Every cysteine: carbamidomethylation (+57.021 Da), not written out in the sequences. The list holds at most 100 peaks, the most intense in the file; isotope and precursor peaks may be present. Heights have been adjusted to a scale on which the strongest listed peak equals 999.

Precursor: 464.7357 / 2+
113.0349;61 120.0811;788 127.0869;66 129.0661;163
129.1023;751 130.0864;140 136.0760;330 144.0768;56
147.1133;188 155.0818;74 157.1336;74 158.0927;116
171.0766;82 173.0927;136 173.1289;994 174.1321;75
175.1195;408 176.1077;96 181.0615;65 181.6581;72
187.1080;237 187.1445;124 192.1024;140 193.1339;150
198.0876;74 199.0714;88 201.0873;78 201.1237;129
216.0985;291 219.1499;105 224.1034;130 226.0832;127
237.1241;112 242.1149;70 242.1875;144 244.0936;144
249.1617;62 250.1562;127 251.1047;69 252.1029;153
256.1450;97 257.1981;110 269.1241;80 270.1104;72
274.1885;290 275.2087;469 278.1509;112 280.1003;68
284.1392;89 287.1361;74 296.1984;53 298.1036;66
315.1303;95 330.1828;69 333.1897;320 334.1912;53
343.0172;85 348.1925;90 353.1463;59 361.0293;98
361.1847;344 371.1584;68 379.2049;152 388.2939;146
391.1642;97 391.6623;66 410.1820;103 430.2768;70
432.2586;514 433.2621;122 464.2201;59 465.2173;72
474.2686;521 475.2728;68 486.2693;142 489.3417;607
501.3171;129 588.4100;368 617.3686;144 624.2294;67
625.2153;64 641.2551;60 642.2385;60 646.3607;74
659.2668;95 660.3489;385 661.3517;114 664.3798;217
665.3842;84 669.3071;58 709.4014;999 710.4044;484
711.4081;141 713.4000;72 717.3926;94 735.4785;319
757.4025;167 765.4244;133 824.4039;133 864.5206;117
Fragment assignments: 474.2686 -> y4 | 175.1195 -> y1 | 660.3489 -> y5 | 361.1847 -> y3 | 757.4025 -> y6 | 379.2049 -> y6^2+ | 158.0927 -> y1-NH3 | 661.3517 -> y5 isotope | 269.1241 -> b3 | 475.2728 -> y4 isotope | 144.0768 -> a2
Candidate: NGPWIADR
Confidence: 90%
Not ruled out: none
Mods: none; Monoisotopic mass: 927.4563 Da; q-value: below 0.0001; Species: Mycobacterium tuberculosis; Observed mass: 927.457 Da; Order not shown by the fragments: N1-G2, A6-D7
Probably co-isolated: TNAENEFVTIKK/3 at m/z 465.25, with 147.1133 -> y1 | 216.0985 -> b2 | 275.2087 -> y2 | 287.1361 -> b3 | 388.2939 -> y3 | 489.3417 -> y4 | 588.4100 -> y5 | 659.2668 -> b6 | 735.4785 -> y6 | 864.5206 -> y7

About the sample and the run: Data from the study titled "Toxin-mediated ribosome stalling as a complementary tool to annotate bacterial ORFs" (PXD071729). Sample origin: Mycobacterium tuberculosis H37Rv. Proteins were proteolysed with trypsin. Note that the instrument was Orbitrap Eclipse.